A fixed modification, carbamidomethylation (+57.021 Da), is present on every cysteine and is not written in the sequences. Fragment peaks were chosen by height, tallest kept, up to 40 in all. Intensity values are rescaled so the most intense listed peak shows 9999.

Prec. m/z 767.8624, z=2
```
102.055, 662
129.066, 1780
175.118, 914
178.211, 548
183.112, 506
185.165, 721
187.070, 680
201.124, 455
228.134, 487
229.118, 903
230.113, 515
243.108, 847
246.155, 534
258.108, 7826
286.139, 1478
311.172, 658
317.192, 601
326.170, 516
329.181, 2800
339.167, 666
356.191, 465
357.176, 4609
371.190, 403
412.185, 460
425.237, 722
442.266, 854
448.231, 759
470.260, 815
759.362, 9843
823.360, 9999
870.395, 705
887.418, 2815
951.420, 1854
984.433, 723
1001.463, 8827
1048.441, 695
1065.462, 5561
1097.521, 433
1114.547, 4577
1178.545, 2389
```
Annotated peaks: 175.118 [y1+ +R], 246.155 [y2+ +A], 317.192 [y3+ +A], 448.231 [y4+ +M], 823.360 [y7+ +PM(+15.99)M], 412.185 [y7++], 951.420 [y8+ +Q], 1065.462 [y9+ +N], 1178.545 [y10+ +I], 129.066 [b2+ +AG], 258.108 [b3+ +E], 357.176 [b4+ +V], 470.260 [b5+ +I], 759.362 [y7-CH4SO+], 887.418 [y8-CH4SO+], 1001.463 [y9-CH4SO+], 1048.441 [y9-NH3+], 1114.547 [y10-CH4SO+], 339.167 [b4-H2O+], 230.113 [a3+], 329.181 [a4+], 442.266 [a5+], 187.070 [int. GE], 201.124 [int. EV-CO], 228.134 [int. IN], 229.118 [int. EV], 243.108 [int. NQ], 286.139 [int. GEV], 356.191 [int. INQ], 102.055 [imm E]
Leading candidate: AGEVINQPM(+15.99)MMAAR
Estimated probability: 55%
Runners-up: AGEVINQPMM(+15.99)MAAR (40%)
Same sequence; the site is what is uncertain.
Neutral mass: 1533.710 Da

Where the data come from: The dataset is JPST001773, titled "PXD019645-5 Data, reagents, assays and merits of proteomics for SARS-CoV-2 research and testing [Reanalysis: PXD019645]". Proteolysis was carried out with trypsin. Run on Orbitrap Fusion Lumos.